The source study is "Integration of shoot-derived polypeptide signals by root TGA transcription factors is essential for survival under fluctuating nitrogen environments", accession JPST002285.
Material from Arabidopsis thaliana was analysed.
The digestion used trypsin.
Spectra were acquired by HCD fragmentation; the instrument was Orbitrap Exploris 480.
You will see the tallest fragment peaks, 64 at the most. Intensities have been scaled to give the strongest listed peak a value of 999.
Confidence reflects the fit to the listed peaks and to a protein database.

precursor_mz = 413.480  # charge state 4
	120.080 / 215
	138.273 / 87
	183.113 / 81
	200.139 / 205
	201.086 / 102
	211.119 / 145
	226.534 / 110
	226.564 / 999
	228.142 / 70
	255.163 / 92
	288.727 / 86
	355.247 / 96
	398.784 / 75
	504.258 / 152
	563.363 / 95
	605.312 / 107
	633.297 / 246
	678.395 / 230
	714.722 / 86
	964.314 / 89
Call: ARFEELNIDLFRK
Confidence: 0.90
Not ruled out: none close
PTMs: none
Molecular formula: C75H119N21O21
Calculated mass: 1649.8889 Da
Bonds covered: 5 of 12
Source protein: Heat shock 70 kDa protein 3 (HSP70-3, O65719)
Residues: 306-318
Organism: Arabidopsis thaliana
Peaks accounted for:
Imm-F 120.080
b(2)-NH3 211.119
b(2) 228.142
b(4) 504.258
y(4) 563.363
b(5) 633.297
y(5) 678.395